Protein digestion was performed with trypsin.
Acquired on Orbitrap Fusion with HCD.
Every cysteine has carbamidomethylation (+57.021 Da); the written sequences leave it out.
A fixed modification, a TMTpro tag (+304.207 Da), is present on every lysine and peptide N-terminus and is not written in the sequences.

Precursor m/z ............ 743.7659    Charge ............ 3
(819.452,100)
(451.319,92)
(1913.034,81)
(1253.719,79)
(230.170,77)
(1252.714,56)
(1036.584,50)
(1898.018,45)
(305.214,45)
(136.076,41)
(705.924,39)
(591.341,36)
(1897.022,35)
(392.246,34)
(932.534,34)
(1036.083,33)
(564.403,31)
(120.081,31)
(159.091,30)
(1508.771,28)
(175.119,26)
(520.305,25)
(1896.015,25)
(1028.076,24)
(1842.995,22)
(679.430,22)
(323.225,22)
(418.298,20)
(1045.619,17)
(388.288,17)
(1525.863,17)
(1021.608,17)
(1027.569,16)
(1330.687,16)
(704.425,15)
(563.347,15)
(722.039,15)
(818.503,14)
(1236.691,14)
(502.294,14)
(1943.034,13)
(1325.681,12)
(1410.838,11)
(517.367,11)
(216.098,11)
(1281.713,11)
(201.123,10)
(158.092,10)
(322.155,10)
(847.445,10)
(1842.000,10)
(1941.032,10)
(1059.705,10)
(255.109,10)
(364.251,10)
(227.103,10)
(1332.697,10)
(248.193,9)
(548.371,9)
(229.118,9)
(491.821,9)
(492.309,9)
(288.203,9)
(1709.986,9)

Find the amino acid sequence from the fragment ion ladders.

The precursor ion (m/z 743.7659, charge 3+) has a neutral mass of 2228.276 Da.

y series, C-terminal end first, starting from the mass of water plus a proton (19.018):
y1 451.319: +432.301 = K(+304.21)
y2 564.403: +113.084 = L/I
y3 679.430: +115.027 = D
y5 1021.608: +342.178 = a gap (could be R + W, in either order)
y 1410.838: +389.230 = an unread stretch
y 1525.863: +115.025 = D
y 1709.986: +184.123 = a gap (could be A + L/I, in either order)
MH+ exceeds the last y ion by 519.30, corresponding to a gap (could be N + T, or Q + S, after taking off the terminal +304.21, in either order)

For the b series, read from the N-terminus and start from a proton (1.007):
b1 392.246: +391.239 = S with the terminal +304.21
b2 520.305: +128.059 = Q
b3 591.341: +71.036 = A
b4 704.425: +113.084 = L/I
b5 819.452: +115.027 = D
b6 932.534: +113.082 = L/I
b7 1045.619: +113.085 = L/I

b 1045.619 plus y 1021.608 differs from the neutral mass plus two protons by 163.06 = Y

Combined: SQALDLLY<gap 342.178>DLK. These steps give only the mass of each gap. L stands for leucine or isoleucine, which have the same mass.

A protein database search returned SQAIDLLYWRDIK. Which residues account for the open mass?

342.178 = WR (calculated 342.180)
Calculated mass 2228.281 Da; observed 2228.276 Da.

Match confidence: 0.99
Explained peaks: 819.452 is b5 | 451.319 is y1 | 305.214 is cleaved tag | 136.076 is immonium Y | 705.924 is y8 2+ | 591.341 is b3 | 392.246 is b1 | 932.534 is b6 | 564.403 is y2 | 159.091 is immonium W | 520.305 is b2 | 679.430 is y3 | 1045.619 is b7 | 1525.863 is y9 | 1021.608 is y5 | 704.425 is b4 | 563.347 is a3 | 818.503 is y4-NH3 | 502.294 is b2-H2O | 1410.838 is y8 | 364.251 is a1 | 492.309 is a2 | 1709.986 is y11